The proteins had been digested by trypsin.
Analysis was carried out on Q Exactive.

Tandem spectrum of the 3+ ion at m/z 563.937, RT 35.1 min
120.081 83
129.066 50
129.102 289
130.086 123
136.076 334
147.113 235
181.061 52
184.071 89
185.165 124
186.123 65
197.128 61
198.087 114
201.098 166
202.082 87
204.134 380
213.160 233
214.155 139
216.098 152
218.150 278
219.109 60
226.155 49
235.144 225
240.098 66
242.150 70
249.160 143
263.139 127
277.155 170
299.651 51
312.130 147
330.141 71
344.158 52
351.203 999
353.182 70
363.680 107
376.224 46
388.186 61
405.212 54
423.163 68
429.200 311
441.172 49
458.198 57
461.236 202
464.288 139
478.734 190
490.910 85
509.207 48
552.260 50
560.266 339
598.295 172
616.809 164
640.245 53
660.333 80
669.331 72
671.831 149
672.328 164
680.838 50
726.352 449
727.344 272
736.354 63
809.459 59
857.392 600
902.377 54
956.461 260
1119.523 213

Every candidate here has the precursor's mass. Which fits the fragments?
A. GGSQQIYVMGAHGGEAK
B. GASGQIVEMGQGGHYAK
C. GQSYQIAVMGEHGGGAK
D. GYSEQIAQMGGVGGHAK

A, i.e. GGSQQIYVMGAHGGEAK. How many b and y ions does each candidate match? 19 for A, 4 for B, 2 for C and 2 for D.

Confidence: secure
Ion assignments:
- y1, 147.113
- y2, 218.150
- y5, 461.236
- y6, 598.295
- y6²⁺, 299.651
- y7, 669.331
- y8, 726.352
- y8²⁺, 363.680
- y9, 857.392
- y9²⁺, 429.200
- y10, 956.461
- y10²⁺, 478.734
- y11, 1119.523
- y11²⁺, 560.266
- y12²⁺, 616.809
- y13²⁺, 680.838
- b3, 202.082
- b4, 330.141
- b5, 458.198
- y1-H2O, 129.102
- y1-NH3, 130.086
- y13-H2O²⁺, 671.831
- y13-NH3²⁺, 672.328
- y14-NH3²⁺, 736.354
- b3-H2O, 184.071
- b4-H2O, 312.130
- b5-NH3, 441.172
- int(GA), 129.066
- int(SQ-H2O), 198.087
- int(QI-CO), 214.155
- int(SQ), 216.098
- int(YV-CO), 235.144
- int(QI), 242.150
- int(IY-CO), 249.160
- int(YV), 263.139
- int(IY), 277.155
- int(SQQ), 344.158
- int(IYV), 376.224
- int(QIY), 405.212
- imm(Y), 136.076